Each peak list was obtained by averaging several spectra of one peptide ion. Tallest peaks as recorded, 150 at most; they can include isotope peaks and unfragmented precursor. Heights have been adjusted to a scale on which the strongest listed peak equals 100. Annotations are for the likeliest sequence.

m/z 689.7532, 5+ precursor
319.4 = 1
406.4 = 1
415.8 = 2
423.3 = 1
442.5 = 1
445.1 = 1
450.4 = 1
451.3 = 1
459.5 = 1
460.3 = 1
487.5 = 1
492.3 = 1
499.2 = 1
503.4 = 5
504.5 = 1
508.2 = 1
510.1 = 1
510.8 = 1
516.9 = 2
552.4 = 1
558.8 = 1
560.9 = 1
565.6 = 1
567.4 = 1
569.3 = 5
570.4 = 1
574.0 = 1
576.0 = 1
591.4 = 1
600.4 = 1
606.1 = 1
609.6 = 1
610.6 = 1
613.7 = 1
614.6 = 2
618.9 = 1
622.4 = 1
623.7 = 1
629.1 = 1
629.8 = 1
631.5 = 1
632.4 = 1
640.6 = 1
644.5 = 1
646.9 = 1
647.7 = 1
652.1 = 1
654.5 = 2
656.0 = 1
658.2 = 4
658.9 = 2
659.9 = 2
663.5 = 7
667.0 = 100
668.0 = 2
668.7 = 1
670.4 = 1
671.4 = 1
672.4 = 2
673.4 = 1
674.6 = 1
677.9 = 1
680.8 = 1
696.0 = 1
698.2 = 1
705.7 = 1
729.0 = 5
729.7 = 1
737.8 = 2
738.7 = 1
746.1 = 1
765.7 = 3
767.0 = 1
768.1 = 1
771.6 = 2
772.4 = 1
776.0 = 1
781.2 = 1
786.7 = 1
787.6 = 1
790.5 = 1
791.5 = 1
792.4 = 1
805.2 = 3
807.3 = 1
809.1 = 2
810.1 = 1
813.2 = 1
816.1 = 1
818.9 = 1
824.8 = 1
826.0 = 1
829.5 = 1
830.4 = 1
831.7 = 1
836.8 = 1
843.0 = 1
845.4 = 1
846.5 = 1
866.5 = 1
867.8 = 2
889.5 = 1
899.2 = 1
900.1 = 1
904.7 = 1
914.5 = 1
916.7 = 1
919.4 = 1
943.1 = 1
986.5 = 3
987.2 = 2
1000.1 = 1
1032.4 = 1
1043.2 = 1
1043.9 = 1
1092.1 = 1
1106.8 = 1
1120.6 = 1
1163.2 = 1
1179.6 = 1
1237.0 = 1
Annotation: 569.3 -> y5; 986.5 -> y16++; 658.2 -> y16+++; 771.6 -> y19+++ +QVI; 805.2 -> y20+++ +T; 570.4 -> y5 M+1
Top candidate: DPFTRSSKITQVISSC(+57.02)FTRLFKFEYSSGR
How sure: 90%
Formula: C154H238N42O46S
Monoisotopic mass: 3443.7296 Da
Bonds covered: 4 of 28
Organism: Gallus gallus
Stretches of unproven order: D1-I9, Q11-I13, S14-E24, Y25-R29

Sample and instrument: Sampled organism(s): Gallus gallus. Frag. method: CID. MS2 resolution: low (0.5 m/z tolerance).